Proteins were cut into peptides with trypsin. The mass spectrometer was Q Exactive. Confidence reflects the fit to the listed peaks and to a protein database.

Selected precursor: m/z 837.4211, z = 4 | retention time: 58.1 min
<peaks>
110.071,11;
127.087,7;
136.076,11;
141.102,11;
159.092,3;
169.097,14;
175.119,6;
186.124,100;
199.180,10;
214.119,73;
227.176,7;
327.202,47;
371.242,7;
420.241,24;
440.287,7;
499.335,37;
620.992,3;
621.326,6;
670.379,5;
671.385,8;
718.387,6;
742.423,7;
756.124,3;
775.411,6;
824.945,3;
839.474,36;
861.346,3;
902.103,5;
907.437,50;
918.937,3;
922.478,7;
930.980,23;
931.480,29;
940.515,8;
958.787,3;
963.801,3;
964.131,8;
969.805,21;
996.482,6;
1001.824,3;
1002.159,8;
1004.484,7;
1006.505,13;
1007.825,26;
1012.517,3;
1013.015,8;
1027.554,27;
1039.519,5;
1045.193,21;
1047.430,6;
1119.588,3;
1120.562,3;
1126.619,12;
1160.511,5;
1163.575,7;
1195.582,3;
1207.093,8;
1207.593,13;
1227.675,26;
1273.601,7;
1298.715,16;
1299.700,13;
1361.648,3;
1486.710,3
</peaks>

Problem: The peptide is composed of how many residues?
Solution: A total of 31 residues.

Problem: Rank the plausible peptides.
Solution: NVIIWGNHSSSQYPDVNHATVSTPAGDKPVR [99%]

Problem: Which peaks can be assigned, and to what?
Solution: 110.071 [imm H] | 136.076 [imm Y] | 141.102 [internal PA-CO] | 159.092 [imm W] | 169.097 [internal PA] | 175.119 [y1] | 186.124 [y3 2+] | 199.180 [internal II-CO] | 214.119 [b2] | 227.176 [internal II] | 327.202 [b3] | 371.242 [y3] | 420.241 [y8 2+] | 440.287 [b4] | 499.335 [y4] | 620.992 [y18 3+] | 621.326 [y18 3+ M+1] | 671.385 [y6] | 718.387 [y14 2+] | 742.423 [y7] | 775.411 [y15 2+] | 824.945 [y16 2+] | 839.474 [y8] | 922.478 [y18-NH3 2+] | 930.980 [y18 2+] | 931.480 [y18 2+ M+1] | 940.515 [y9] | 969.805 [y27 3+] | 1004.484 [b9-NH3] | 1012.517 [y19 2+] | 1027.554 [y10] | 1045.193 [y29 3+] | 1126.619 [y11] | 1163.575 [y22 2+] | 1195.582 [b11] | 1207.093 [y23 2+] | 1207.593 [y23 2+ M+1] | 1227.675 [y12] | 1298.715 [y13] | 1486.710 [b13]

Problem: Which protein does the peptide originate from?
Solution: Malate dehydrogenase (A0A3Q7I7B3), residues 181 to 211.

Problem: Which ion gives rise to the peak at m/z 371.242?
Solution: It is y3 at m/z 371.242: the last 3 residues (PVR), charge 1+.

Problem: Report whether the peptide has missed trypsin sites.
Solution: None were missed.